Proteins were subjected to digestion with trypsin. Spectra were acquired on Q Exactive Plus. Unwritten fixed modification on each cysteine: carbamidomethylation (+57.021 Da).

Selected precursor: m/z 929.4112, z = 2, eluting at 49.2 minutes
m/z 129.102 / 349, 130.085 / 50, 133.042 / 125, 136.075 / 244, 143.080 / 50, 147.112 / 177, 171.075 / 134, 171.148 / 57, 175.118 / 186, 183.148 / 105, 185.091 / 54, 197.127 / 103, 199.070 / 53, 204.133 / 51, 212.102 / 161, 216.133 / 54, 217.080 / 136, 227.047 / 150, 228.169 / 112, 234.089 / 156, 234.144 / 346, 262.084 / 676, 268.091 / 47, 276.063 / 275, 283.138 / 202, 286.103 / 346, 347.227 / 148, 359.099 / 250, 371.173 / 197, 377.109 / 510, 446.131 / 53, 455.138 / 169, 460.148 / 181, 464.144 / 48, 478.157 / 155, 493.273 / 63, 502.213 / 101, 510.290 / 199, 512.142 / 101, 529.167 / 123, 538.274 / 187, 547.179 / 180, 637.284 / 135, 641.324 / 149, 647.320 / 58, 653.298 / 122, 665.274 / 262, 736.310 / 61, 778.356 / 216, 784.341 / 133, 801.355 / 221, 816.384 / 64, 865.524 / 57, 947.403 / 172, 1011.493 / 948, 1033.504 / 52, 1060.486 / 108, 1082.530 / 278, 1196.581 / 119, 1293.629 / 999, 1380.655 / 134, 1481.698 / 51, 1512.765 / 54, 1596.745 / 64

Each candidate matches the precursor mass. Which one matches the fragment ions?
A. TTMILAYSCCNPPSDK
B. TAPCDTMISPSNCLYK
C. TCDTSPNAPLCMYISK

Option C: TCDTSPNAPLCMYISK. Matches (b and y ions) = 1 for A, 1 for B and 17 for C.

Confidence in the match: secure, 99%
Labelled peaks: y1 147.112, y2 234.144, y3 347.227, y4 510.290, y5 641.324, y6 801.355, y8 1011.493, y9 1082.530, y10 1196.581, y11 1293.629, y11++ 647.320, y12 1380.655, y13 1481.698, y14 1596.745, b2 262.084, b3 377.109, b4 478.157, y1-H2O 129.102, y1-NH3 130.085, y2-H2O 216.133, b3-H2O 359.099, b4-H2O 460.148, b5-H2O 547.179, a2 234.089, internal SP 185.091, internal DT-H2O 199.070, internal PN 212.102, internal DT 217.080, internal CD 276.063, internal PNA 283.138, internal PLC 371.173, internal CMY 455.138, internal CDTS 464.144, internal PNAPL 493.273, internal PLCM 502.213, internal PLCMY 665.274, internal PLCMYI 778.356, Imm-C(cam) 133.042, Imm-Y 136.075